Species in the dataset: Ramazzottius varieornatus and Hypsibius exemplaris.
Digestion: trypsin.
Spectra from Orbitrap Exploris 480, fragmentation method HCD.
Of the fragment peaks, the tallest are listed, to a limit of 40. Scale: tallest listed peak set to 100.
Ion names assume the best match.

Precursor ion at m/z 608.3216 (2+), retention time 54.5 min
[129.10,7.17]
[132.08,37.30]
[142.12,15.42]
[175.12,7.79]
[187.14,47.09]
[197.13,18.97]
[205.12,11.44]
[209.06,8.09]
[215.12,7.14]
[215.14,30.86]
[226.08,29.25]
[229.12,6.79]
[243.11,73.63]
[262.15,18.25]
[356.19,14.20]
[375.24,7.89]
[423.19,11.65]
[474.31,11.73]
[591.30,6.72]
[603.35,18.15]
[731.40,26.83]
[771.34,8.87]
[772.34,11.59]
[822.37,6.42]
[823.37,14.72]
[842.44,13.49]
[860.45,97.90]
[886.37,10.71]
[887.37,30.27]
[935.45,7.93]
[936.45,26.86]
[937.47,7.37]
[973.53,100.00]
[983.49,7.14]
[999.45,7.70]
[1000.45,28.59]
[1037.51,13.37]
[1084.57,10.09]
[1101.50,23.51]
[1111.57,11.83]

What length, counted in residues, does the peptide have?
10 amino acid residues.

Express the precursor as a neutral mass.
Multiplying (m/z − 1.00728) by 2 gives a neutral mass of 1214.629 Da.

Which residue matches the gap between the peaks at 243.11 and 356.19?
A residue mass of 113.08, that of leucine or isoleucine (L/I), matches the observed gap of 113.08.

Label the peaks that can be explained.
y8 (973.53); y7 (860.45); b2 (243.11); b2-NH3 (226.08); y6 (731.40); y2 (262.15); y5 (603.35); b3 (356.19); y7-H2O (842.44); y4 (474.31); y9-NH3 (1084.57); y3 (375.24); y1 (175.12); b8-NH3 (937.47); a2 (215.12); internal EV (229.12)

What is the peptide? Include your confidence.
{"NQIEQEVISR": 0.99}

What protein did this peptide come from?
Lamin-1 (A0A125S9M4, Hypsibius exemplaris), residues 240 to 249.

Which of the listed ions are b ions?
b2 and b3.

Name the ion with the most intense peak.
Assignment for m/z 973.53: y8, i.e. the last 8 residues (IEQEVISR), charge 1+.

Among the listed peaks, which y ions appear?
y1, y2, y3, y4, y5, y6, y7 and y8.